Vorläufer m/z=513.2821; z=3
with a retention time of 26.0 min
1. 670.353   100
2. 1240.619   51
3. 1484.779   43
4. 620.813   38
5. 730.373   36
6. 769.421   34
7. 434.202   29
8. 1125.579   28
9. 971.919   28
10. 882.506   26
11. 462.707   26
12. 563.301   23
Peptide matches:
#1 VVVDNELDLEHKK 90%
Formula: C67H112N18O23
Explained intensity: 65%
Bond coverage: 5 of 12
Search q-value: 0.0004
Order not shown by the fragments: N5-E6, D8-K13
Labelled peaks: 563.301 y9 2+, 620.813 y10 2+, 670.353 y11 2+, 769.421 b7, 882.506 y7, 1125.579 y9, 1240.619 y10

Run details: The sample was prepared from Arabidopsis thaliana. The enzyme used for digestion was trypsin. MS instrument: Q Exactive.